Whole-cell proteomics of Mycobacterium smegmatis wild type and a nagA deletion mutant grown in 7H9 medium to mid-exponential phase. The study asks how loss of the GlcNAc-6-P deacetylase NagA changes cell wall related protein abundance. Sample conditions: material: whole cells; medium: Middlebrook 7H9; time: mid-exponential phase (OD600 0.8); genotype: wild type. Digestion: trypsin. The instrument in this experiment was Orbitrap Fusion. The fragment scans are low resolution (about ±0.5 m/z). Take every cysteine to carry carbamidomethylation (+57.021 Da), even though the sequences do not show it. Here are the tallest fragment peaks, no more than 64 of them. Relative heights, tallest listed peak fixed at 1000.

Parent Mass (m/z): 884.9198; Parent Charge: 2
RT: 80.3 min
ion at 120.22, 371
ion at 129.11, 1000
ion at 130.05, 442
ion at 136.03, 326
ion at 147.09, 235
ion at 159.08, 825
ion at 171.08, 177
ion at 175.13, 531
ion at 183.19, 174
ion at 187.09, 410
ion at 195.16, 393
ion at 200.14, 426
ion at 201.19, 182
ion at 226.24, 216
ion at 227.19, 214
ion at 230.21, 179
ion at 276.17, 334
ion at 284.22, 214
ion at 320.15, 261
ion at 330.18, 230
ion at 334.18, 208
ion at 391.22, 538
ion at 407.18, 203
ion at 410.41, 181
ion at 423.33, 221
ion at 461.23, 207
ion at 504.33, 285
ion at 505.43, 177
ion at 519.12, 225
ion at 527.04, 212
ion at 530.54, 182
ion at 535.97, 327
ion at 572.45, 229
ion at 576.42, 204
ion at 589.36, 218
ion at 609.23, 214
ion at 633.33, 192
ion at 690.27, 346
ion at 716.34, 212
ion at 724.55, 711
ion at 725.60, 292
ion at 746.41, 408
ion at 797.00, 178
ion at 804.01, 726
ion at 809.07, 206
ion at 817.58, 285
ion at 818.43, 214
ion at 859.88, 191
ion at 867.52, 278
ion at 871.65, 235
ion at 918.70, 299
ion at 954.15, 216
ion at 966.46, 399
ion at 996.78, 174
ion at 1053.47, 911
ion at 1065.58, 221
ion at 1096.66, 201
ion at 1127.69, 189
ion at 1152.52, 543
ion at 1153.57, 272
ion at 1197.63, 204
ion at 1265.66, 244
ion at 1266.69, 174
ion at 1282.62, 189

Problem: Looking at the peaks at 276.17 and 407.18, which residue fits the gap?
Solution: The difference is 131.01, which corresponds to methionine (M), residue mass 131.04.

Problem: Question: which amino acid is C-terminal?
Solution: Arginine, R.

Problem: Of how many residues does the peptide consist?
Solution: It has 16 residues.

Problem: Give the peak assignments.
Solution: 120.22 imm(F), 136.03 imm(Y), 175.13 y1, 276.17 y2, 407.18 y3, 504.33 b5, 589.36 a6, 609.23 y5, 633.33 y11++, 716.34 b7, 746.41 y6, 966.46 y8, 1053.47 y9, 1152.52 y10, 1153.57 y10 13C, 1265.66 y11, 1266.69 y11 13C

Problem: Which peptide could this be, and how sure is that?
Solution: IDFGALVSGYHSDMTR, 0.99

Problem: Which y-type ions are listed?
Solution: y1, y2, y3, y5, y6, y8, y9, y10 and y11.

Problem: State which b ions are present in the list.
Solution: b5 and b7.

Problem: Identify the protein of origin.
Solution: Cytoplasmic peptidase PepQ (pepQ, I7FL25), residues 219 to 234.